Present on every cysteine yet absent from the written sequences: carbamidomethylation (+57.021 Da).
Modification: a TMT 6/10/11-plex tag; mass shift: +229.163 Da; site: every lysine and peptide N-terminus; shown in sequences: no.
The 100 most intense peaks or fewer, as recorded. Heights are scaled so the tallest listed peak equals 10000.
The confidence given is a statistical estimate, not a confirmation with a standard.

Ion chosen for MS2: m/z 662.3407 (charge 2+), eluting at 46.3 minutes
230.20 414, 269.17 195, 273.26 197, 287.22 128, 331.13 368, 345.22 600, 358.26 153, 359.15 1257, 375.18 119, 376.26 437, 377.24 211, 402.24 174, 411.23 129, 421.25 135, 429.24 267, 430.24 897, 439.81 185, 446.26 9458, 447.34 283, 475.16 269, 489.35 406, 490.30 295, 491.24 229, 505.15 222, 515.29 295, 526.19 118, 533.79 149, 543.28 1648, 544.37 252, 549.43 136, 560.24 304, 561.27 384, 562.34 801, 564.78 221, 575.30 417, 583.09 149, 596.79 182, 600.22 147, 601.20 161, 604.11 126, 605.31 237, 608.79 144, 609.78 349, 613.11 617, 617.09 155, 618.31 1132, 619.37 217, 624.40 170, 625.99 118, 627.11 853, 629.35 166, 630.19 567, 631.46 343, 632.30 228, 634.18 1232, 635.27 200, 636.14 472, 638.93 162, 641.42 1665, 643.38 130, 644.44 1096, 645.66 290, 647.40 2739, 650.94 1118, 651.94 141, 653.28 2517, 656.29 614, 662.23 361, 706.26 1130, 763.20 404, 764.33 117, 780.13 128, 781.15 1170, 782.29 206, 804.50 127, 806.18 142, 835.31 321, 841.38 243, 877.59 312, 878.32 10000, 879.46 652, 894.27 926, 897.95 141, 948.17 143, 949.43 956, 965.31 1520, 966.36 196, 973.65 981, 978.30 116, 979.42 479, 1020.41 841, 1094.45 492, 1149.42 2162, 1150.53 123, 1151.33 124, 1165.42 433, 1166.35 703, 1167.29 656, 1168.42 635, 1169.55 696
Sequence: EALYGDAAER, probability 99%
Mods: only the fixed ones
Elemental formula: C54[13C]4H91N14[15N]O20
Calculated monoisotopic mass: 1322.6669 Da
Mass error: -0.1 ppm
Explained intensity: 57%
Bonds covered: 9 of 9
From protein: Voltage-dependent P/Q-type calcium channel subunit alpha-1A (Cacna1a, P97445)
Organism: Mus musculus
Measured neutral mass: 1322.667 Da
Stretches of unproven order: none
Ions assigned: 331.13 a1; 359.15 b1; 430.24 b2; 446.26 y4; 447.34 y4 13C; 515.29 a3; 543.28 b3; 544.37 b3 13C; 561.27 y5; 618.31 y6; 619.37 y6 13C; 653.28 precursor-H2O^2; 706.26 b4; 781.15 y7; 782.29 y7 13C; 878.32 b6; 879.46 b6 13C; 894.27 y8; 949.43 b7; 965.31 y9; 966.36 y9 13C; 1020.41 b8; 1149.42 b9; 1150.53 b9 13C

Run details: The sample originates from Mus musculus. Protease: trypsin. The fragments were produced by CID. Low-resolution MS/MS; allow 0.5 m/z on fragment masses.